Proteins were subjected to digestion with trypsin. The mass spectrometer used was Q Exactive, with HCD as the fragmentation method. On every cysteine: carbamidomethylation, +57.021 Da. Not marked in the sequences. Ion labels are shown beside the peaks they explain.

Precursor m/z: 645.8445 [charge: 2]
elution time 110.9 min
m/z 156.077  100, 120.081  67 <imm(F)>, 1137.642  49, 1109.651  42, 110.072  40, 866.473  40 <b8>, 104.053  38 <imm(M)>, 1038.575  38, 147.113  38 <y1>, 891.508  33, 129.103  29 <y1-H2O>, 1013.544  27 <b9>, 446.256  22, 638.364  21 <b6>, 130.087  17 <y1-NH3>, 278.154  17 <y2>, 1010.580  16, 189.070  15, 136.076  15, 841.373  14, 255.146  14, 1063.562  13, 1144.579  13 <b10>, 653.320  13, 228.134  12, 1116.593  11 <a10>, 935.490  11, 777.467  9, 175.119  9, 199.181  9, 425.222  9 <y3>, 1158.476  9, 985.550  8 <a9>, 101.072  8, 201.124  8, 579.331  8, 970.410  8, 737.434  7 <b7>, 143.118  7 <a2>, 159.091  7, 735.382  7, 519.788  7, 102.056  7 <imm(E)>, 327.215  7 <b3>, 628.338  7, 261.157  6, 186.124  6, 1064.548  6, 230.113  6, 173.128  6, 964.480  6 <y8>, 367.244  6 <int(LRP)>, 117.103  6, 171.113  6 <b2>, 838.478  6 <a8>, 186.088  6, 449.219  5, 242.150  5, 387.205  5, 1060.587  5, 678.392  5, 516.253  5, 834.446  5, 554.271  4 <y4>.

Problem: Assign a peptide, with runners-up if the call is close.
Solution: GLRPVDVEFMK
Conf.: confident, 99%

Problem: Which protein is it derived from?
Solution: Septin 5a isoform X1 (septin5a, A0AC58G6A5, Danio rerio), residues 171 to 181 (other genes whose proteins hold it: 4).

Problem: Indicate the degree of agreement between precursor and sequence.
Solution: Referenced to the computed m/z of 645.8474, the error is -4.4 ppm.

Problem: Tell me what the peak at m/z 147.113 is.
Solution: At m/z 147.113: y1, corresponding to the last residue (K), charge 1+.

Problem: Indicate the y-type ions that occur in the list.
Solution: y1, y2, y3, y4 and y8.